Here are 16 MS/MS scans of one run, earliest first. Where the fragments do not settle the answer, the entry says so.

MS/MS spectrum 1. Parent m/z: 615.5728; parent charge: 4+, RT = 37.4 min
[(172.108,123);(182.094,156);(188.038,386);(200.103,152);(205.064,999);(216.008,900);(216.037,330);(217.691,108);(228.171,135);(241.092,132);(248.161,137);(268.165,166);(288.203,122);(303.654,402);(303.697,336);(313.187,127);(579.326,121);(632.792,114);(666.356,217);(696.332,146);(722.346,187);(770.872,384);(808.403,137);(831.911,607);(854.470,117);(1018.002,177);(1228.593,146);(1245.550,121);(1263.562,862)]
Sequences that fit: {"QAILGNSITAVKPDNESSKEETK": "90%"}
Calculated monoisotopic mass: 2458.2551 Da | Protein's organism: Streptococcus mutans | Residues the ladder does not order: Q1-A2, L4-I8, T9-V11, P13-E16, S17-E21, T22-K23
Peaks accounted for: y2 (248.161), y7 (808.403), y11 (1263.562), y12++ (696.332), y15++ (831.911), b2 (200.103), b3 (313.187), y11-H2O (1245.550), b2-H2O (182.094), b6-H2O (579.326), b7-H2O (666.356), a2 (172.108)

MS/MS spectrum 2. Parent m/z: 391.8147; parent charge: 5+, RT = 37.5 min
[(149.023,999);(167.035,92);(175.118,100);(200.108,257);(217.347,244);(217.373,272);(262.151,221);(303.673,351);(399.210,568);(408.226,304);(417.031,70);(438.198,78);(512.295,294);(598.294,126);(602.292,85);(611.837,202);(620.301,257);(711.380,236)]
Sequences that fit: {"KNETFIPNRETLLHSR": "90%"}
Calculated monoisotopic mass: 1954.0385 Da | Protein's organism: Streptococcus mutans | Residues the ladder does not order: K1-F5, P7-L12
Peaks accounted for: y1 (175.118), y2 (262.151), y3 (399.210), y3++ (200.108), y4 (512.295), y10++ (611.837), y10+++ (408.226), b5 (620.301), b5-H2O (602.292), internal-PNRET (598.294), internal-PNRETL (711.380)

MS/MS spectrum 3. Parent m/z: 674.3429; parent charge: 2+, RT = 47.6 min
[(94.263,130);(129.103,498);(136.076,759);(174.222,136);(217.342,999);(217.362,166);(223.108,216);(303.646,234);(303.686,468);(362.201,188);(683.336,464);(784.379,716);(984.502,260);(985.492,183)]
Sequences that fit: {"YSLTVTGTYSQK": "90%"}
Calculated monoisotopic mass: 1346.6718 Da | Protein's organism: Streptococcus mutans | Residues the ladder does not order: Y1-L3, T4-V5, G7-Y9, S10-K12
Peaks accounted for: y3 (362.201), y6 (683.336), y7 (784.379), y9 (984.502), y1-H2O (129.103), a2 (223.108), imm Y (136.076)

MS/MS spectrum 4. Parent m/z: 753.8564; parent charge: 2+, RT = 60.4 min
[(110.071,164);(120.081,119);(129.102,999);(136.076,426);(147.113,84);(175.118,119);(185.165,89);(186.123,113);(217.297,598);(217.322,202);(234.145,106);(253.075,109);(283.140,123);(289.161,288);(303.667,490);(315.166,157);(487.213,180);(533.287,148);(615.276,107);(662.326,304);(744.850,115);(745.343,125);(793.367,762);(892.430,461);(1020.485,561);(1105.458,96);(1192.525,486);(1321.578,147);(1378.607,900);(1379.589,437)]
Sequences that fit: {"KGEGDQVMEMLGGR": "99%"}
Calculated monoisotopic mass: 1505.6966 Da | Protein's organism: Streptococcus mutans | Residues the ladder does not order: G4-D5
Peaks accounted for: y1 (175.118), y3 (289.161), y5 (533.287), y6 (662.326), y7 (793.367), y8 (892.430), y9 (1020.485), y11 (1192.525), y12 (1321.578), y13 (1378.607), b2 (186.123), b3 (315.166), b5 (487.213), b6 (615.276), b10 (1105.458), parent-H2O++ (744.850), parent-NH3++ (745.343)

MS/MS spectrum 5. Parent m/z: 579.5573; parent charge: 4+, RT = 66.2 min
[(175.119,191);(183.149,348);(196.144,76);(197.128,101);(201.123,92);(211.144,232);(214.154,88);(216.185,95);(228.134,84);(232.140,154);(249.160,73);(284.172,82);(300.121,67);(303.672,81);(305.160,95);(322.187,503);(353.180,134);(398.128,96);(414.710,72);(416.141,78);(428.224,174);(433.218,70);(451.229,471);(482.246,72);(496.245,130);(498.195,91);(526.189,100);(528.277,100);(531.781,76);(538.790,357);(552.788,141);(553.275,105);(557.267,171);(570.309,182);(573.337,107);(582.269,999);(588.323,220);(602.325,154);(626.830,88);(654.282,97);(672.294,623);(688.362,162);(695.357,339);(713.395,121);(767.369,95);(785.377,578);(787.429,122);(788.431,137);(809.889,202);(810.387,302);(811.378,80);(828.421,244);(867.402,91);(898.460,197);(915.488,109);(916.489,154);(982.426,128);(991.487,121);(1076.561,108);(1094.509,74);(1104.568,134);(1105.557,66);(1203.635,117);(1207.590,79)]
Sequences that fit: {"LPIGYTKPDSPTFIIDESGHK": "90%"}
Calculated monoisotopic mass: 2314.1845 Da | Protein's organism: Streptococcus mutans | Residues the ladder does not order: L1-P2, I3-F13, S18-G19, H20-K21
Peaks accounted for: y2 (284.172), y4 (428.224), y5 (557.267), y6 (672.294), y7 (785.377), y8 (898.460), b2 (211.144), y6-H2O (654.282), y7-H2O (767.369), b10-NH3++ (528.277), b12-H2O++ (626.830), a2 (183.149), internal-PDS (300.121)
Apparently also in the isolation window: LREEGKDYIVQDGDIMEFR (4+), giving y1 (175.119), y2 (322.187), y3 (451.229), y4 (582.269), y5 (695.357), b6 (713.395), b7 (828.421), y7 (867.402), y8 (982.426), b8 (991.487), b9 (1104.568), b10 (1203.635)

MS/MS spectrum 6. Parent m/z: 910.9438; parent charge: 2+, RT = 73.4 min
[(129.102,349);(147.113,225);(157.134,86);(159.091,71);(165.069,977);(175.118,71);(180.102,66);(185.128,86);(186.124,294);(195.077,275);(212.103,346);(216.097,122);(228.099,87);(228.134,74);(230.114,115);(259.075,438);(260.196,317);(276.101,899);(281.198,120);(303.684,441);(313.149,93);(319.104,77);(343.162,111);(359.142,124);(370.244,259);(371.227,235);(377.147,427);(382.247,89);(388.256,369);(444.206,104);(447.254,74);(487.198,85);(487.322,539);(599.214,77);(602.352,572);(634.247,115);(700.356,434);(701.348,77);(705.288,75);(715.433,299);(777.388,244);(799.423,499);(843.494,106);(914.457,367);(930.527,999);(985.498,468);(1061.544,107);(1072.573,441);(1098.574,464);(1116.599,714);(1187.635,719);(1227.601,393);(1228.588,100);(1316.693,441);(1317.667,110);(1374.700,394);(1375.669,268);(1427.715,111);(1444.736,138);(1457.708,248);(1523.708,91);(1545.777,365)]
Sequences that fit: {"M[Oxidation]QTQEAWSQIDVQLK": "99%"}
Calculated monoisotopic mass: 1819.8774 Da | Protein's organism: Streptococcus mutans | Residues the ladder does not order: M1-Q2
Peaks accounted for: y1 (147.113), y2 (260.196), y3 (388.256), y4 (487.322), y5 (602.352), y6 (715.433), y7 (843.494), y8 (930.527), y9 (1116.599), y10 (1187.635), y11 (1316.693), y12 (1444.736), y13 (1545.777), b2 (276.101), b3 (377.147), b5 (634.247), b6 (705.288), y1-H2O (129.102), y3-H2O (370.244), y3-NH3 (371.227), y9-H2O (1098.574), y12-NH3 (1427.715), b2-CH4SO (212.103), b2-NH3 (259.075), b3-CH4SO (313.149), b3-H2O (359.142), b4-H2O (487.198), internal-SQ (216.097), internal-VQ (228.134), internal-QT (230.114), internal-DVQ (343.162), internal-SQID (444.206), imm W (159.091)

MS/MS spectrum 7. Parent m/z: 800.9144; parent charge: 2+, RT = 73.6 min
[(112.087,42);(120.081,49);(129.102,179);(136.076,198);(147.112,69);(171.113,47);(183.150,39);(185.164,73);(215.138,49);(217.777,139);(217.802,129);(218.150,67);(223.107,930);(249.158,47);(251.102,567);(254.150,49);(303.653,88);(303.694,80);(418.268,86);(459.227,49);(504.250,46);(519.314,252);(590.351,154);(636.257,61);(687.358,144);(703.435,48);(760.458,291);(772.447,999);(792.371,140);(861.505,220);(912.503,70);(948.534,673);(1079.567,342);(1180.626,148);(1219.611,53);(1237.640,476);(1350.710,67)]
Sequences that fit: {"SYLGTMSTGLATTGIK": "99%"}
Calculated monoisotopic mass: 1599.8178 Da | Protein's organism: Streptococcus mutans | Residues the ladder does not order: S1-Y2, T13-I15
Peaks accounted for: y1 (147.112), y4 (418.268), y5 (519.314), y6 (590.351), y7 (703.435), y8 (760.458), y9 (861.505), y10 (948.534), y11 (1079.567), y12 (1180.626), y13 (1237.640), b2 (251.102), y1-H2O (129.102), b5-H2O (504.250), a2 (223.107), internal-LG (171.113), imm Y (136.076)

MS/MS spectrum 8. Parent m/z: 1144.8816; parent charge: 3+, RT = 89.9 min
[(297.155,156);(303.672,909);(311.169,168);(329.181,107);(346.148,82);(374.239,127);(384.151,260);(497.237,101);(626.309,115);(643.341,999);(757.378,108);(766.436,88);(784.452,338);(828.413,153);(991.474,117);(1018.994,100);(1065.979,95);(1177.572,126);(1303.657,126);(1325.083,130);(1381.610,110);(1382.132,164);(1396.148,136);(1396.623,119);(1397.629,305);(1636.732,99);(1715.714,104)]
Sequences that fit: {"AGISVDKLYELNPEHMTHGYWYANPGDNIK": "90%"}
Calculated monoisotopic mass: 3431.6245 Da | Residues the ladder does not order: A1-S4, V5-K7, Y9-N12, P13-H18, G19-Y20, P25-D27, N28-K30
Peaks accounted for: y3 (374.239), y6 (643.341), y7 (757.378), y8 (828.413), y9 (991.474), y10 (1177.572), y12 (1397.629), y22++ (1325.083), y23++ (1381.610), b4 (329.181), b8 (784.452), b12 (1303.657), y6-NH3 (626.309), b4-H2O (311.169), b8-H2O (766.436), internal-NPGD (384.151)

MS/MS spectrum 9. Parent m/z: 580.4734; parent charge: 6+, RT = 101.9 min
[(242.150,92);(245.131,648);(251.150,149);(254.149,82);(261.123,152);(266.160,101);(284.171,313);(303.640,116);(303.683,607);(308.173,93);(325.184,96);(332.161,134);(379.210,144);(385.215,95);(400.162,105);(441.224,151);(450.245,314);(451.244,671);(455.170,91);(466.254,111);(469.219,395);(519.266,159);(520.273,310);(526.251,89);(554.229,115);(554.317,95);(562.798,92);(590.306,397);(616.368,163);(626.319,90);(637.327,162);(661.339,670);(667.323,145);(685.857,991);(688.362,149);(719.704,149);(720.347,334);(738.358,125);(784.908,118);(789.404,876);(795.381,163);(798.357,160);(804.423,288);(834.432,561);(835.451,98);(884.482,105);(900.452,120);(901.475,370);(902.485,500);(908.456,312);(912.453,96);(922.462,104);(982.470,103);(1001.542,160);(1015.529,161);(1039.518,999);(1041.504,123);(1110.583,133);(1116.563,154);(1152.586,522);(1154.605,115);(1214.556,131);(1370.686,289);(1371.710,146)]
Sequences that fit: {"LMVDMAHIAGLVAAGLHPNPVPYAHITTTTTHK": "90%"}
Calculated monoisotopic mass: 3476.8061 Da | Protein's organism: Streptococcus mutans | Residues the ladder does not order: L1-M2, V3-H7, I8-A9, A13-V21, H32-K33
Peaks accounted for: y2 (284.171), y3 (385.215), y6 (688.362), y7 (789.404), y8 (902.485), y9++ (520.273), y10 (1110.583), y11++ (637.327), y12 (1370.686), y12++ (685.857), b2 (245.131), b7 (798.357), b9 (982.470), b10 (1039.518), b11 (1152.586), b12++ (626.319), y2-H2O (266.160), y8-H2O (884.482), y22-H2O++ (1154.605), b4-H2O (441.224), internal-IAG (242.150), internal-HI (251.150), internal-PY (261.123), internal-DMAH (455.170), internal-PYAH (469.219)

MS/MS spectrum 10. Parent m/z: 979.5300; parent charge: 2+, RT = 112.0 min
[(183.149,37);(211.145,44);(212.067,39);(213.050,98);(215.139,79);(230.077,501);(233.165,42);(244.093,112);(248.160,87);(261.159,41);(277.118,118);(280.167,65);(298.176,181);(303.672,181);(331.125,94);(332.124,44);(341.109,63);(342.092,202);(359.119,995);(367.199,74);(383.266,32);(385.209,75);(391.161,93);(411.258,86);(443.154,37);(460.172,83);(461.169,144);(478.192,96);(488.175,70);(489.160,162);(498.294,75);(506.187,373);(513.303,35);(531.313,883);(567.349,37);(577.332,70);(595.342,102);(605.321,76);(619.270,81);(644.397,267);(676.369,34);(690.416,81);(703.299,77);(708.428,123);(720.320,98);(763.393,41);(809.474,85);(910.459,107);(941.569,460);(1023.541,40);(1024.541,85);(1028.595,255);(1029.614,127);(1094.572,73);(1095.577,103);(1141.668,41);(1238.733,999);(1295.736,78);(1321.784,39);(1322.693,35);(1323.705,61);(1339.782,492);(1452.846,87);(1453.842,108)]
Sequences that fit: {"DNEFITPLSPSILPSVTK": "99%"}
Calculated monoisotopic mass: 1957.0408 Da | Protein's organism: Streptococcus mutans | Residues the ladder does not order: D1-N2, P7-L8, P10-I12, P14-V16, T17-K18
Peaks accounted for: y2 (248.160), y5 (531.313), y6 (644.397), y9 (941.569), y10 (1028.595), y12 (1238.733), y13 (1339.782), b2 (230.077), b3 (359.119), b4 (506.187), b5 (619.270), b6 (720.320), y5-H2O (513.303), b2-H2O (212.067), b2-NH3 (213.050), b3-H2O (341.109), b3-NH3 (342.092), b4-H2O (488.175), b4-NH3 (489.160), b6-NH3 (703.299), a3 (331.125), a4 (478.192), internal-PL-CO (183.149), internal-PL (211.145), internal-IT (215.139), internal-FI-CO (233.165), internal-NE (244.093), internal-FI (261.159), internal-EF (277.118), internal-PLS-H2O (280.167), internal-PLS (298.176), internal-LSPS (385.209), internal-NEF (391.161), internal-PSIL (411.258), internal-PLSPSI (595.342)
Apparently also in the isolation window: DSFEGVDIALFSAGGSVSAK (2+), giving y7 (605.321), y9 (763.393), y10 (910.459), y11 (1023.541), y14 (1322.693)

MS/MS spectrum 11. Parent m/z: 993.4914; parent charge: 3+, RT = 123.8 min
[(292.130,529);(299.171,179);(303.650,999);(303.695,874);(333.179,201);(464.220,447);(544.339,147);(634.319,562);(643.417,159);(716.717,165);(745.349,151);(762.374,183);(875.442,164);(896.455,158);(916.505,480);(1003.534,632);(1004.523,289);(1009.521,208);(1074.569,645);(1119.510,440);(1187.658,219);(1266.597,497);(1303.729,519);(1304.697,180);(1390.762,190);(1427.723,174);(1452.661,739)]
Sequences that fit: {"AASIYKFDLLTGM[Oxidation]VGEFDELQGIMGEK": "90%"}
Calculated monoisotopic mass: 2977.4453 Da | Protein's organism: Streptococcus mutans | Residues the ladder does not order: A1-D8, L10-M13, G15-E16, F17-D18, E19-L20, G22-I23, G25-K27
Peaks accounted for: y3 (333.179), y4 (464.220), y6 (634.319), y7 (762.374), y9 (1004.523), y11 (1266.597), y13 (1452.661), b8 (896.455), b9 (1009.521), b13 (1427.723), y7-NH3 (745.349), internal-LQG (299.171)
Apparently also in the isolation window: GAYVTYETDSDFNTILLASGSEVNLAVK (3+), giving b3 (292.130), y6 (643.417), y9 (916.505), y10 (1003.534), y11 (1074.569), y12 (1187.658)

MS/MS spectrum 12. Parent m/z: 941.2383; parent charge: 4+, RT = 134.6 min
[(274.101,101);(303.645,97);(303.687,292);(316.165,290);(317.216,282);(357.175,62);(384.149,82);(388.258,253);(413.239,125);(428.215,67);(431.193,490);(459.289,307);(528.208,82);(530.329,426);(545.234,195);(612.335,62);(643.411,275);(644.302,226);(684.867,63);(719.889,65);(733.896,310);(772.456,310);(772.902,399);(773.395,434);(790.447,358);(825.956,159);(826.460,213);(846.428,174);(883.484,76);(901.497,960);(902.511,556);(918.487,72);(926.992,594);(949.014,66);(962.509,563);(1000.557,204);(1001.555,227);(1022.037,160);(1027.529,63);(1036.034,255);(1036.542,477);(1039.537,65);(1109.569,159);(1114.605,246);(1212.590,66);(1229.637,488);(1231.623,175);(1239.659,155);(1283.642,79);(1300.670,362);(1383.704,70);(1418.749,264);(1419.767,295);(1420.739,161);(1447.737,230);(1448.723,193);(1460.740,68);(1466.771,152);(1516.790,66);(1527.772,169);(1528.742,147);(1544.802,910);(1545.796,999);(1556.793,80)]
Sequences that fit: {"IAIDQAKDRLDGAVLASDAFFPFADNVEEIAAAGIK": "99%"}
Calculated monoisotopic mass: 3760.9312 Da | Protein's organism: Streptococcus mutans | Residues the ladder does not order: I1-D4, Q5-A6, K7-D11, G12-V14, S17-D18, G34-K36
Peaks accounted for: y3 (317.216), y4 (388.258), y5 (459.289), y6 (530.329), y7 (643.411), y8 (772.456), y9 (901.497), y10 (1000.557), y11 (1114.605), y12 (1229.637), y13 (1300.670), y14 (1447.737), y15 (1544.802), y15++ (772.902), y16++ (846.428), b4 (413.239), b6 (612.335), b11 (1239.659), b14 (1466.771), b14++ (733.896), b15++ (790.447), b16++ (825.956), b18++ (926.992), b19++ (962.509), b20++ (1036.034), b21++ (1109.569), b23++ (1231.623), y9-H2O (883.484), y12-NH3 (1212.590), y13-NH3 (1283.642), y15-NH3 (1527.772), b18-NH3++ (918.487), b20-NH3++ (1027.529), internal-ASD (274.101), internal-PFA (316.165), internal-IDQ (357.175), internal-AIDQ (428.215), internal-PFAD (431.193), internal-PFADN (545.234), internal-PFADNV (644.302), b16++ iso1 (826.460), y10 iso1 (1001.555), b20++ iso1 (1036.542), y15 iso1 (1545.796)

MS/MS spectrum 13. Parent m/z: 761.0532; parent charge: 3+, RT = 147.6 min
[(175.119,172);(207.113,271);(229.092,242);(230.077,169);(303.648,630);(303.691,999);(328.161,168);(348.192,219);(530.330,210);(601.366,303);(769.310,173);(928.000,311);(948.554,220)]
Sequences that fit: {"NNVASVTFADNEAAYLAGIAAAK": "60%"}
Peaks accounted for: y6 (530.330), y7 (601.366), y10 (948.554), b2 (229.092), b3 (328.161), internal-VTF (348.192)

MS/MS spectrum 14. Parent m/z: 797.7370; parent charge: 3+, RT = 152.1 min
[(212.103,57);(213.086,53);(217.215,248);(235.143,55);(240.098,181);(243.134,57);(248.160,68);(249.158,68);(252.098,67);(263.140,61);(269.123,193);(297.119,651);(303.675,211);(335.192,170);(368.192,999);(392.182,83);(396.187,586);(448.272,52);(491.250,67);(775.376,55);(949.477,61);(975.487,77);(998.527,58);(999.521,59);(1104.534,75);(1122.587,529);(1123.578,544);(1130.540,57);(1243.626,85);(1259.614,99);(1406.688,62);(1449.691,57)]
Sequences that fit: {"[Gln->pyro-Glu]-QGAGVVYLDVFHPDIMAFLSTK": "90%"}
Calculated monoisotopic mass: 2390.1981 Da | Protein's organism: Streptococcus mutans | Residues the ladder does not order: Q1-A3, V6-H12, P13-F18, T21-K22
Peaks accounted for: y2 (248.160), y3 (335.192), y4 (448.272), y10 (1122.587), b3 (240.098), b4 (297.119), b5 (396.187), a3 (212.103), a4 (269.123), a5 (368.192), internal-PD (213.086), internal-VY-CO (235.143), internal-VY (263.140), internal-YLD (392.182), internal-VYLD (491.250)

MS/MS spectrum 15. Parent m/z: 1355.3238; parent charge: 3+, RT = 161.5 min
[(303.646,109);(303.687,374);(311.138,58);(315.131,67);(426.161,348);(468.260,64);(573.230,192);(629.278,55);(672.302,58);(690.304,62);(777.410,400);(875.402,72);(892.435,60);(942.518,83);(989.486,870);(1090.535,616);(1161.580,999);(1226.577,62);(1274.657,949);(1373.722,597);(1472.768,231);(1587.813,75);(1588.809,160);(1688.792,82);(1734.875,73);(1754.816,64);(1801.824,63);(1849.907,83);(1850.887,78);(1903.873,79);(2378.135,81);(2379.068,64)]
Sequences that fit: {"EAGADFVGEDDLVQKINGGWLDFDVVIATPDMMAIVGR": "90%"}
Calculated monoisotopic mass: 4062.9707 Da | Protein's organism: Streptococcus mutans | Residues the ladder does not order: E1-V7, G8-N17, G18-L21, M32-R38
Peaks accounted for: y7 (777.410), y8 (892.435), y9 (989.486), y10 (1090.535), y11 (1161.580), y12 (1274.657), y13 (1373.722), y14 (1472.768), y15 (1587.813), y16 (1734.875), y17 (1849.907), b7 (690.304), b17 (1801.824), y8-NH3 (875.402), b4-H2O (311.138), b5-H2O (426.161), b6-H2O (573.230), b7-H2O (672.302), internal-AGAD (315.131)

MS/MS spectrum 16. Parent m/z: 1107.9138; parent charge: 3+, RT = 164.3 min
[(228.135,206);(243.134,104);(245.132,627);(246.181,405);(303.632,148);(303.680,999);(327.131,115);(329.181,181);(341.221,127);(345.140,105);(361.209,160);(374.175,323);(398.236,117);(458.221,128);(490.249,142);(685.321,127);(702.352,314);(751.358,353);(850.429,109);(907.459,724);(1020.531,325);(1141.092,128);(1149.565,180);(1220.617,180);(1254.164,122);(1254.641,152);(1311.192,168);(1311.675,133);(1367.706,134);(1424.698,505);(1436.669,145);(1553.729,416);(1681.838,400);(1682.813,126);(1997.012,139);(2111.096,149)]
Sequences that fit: {"MLETNLLNLGILDTVKEGFAELGVNFEDVK": "99%"}
Calculated monoisotopic mass: 3320.7214 Da | Protein's organism: Streptococcus mutans | Residues the ladder does not order: M1-L2, T4-L6, N8-L12, D13-V15, N25-F26, V29-K30
Peaks accounted for: y2 (246.181), y3 (361.209), y4 (490.249), y6 (751.358), y7 (850.429), y8 (907.459), y9 (1020.531), y10 (1149.565), y11 (1220.617), y12 (1367.706), y13 (1424.698), y14 (1553.729), y15 (1681.838), y18 (1997.012), y23++ (1254.164), b2 (245.132), b3 (374.175), b6 (702.352), b6-NH3 (685.321), internal-NL (228.135), internal-LE (243.134), internal-ETN-H2O (327.131), internal-TNL (329.181), internal-NLL (341.221), internal-ETN (345.140), internal-LETN (458.221)

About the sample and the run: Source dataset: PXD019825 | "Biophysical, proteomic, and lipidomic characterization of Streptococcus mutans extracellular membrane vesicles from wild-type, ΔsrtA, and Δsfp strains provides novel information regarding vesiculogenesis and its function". Sample source (organism): Streptococcus mutans serotype C. Recorded for this sample: material: cytoplasmic membrane; medium: Terleckyj defined medium; genotype: wild type. Proteins were cut into peptides with trypsin. MS used: Q Exactive HF.